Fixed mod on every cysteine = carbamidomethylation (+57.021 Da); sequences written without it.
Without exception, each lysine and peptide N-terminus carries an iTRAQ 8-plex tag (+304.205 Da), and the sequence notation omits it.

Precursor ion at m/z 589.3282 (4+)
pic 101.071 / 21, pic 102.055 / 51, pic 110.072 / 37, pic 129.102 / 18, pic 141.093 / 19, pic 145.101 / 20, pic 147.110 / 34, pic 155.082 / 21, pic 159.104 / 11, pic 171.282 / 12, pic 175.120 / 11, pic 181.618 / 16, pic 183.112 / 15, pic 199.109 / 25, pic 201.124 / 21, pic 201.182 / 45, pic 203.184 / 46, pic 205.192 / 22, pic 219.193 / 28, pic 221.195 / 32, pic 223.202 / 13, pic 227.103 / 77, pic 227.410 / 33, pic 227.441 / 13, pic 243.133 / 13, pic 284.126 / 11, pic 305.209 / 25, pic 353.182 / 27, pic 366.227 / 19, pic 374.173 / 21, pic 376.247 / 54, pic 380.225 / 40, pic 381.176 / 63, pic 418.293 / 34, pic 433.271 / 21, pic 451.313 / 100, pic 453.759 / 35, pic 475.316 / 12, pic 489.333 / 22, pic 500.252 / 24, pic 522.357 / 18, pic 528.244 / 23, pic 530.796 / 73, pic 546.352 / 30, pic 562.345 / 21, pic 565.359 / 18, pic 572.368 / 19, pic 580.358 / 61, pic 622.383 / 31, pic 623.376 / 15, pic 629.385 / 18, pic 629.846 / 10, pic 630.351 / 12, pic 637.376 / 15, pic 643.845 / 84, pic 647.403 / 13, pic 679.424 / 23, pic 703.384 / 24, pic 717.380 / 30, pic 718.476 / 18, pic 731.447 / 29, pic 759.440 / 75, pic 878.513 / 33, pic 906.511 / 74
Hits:
1. LFGHFPGPEFLEVEK, probability 0.99
Modifications: only the fixed ones | Chemical formula: C99[13C]14H168N24[15N]2O28 | Calculated mass: 2353.2932 Da | Matched intensity: 50% | Bond coverage: 11 of 14 | Precursor neutral mass: 2353.284 Da | Residues the ladder does not order: P6-G7, P8-E9, L11-E12
Matched peaks: y1 at 451.313, y2 at 580.358, y3 at 679.424, b1 at 418.293, b2 at 565.359, b3 at 622.383, b4 at 759.440, b4²⁺ at 380.225, b5 at 906.511, b5²⁺ at 453.759, b7²⁺ at 530.796, b9²⁺ at 643.845, b10²⁺ at 717.380, y2-H2O at 562.345, a4 at 731.447, a5 at 878.513, internal-PGPE at 381.176, internal-PGPEF at 528.244, imm E at 102.055, imm H at 110.072, tag ion at 305.209

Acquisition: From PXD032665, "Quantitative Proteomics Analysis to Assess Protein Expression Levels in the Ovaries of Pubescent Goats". Taxon: Capra hircus. Sample conditions: strain: Anhui white goat; material: ovary; itraq mix: prepubertal and pubertal ovaries. Digestion enzyme: trypsin. The instrument was Q Exactive HF.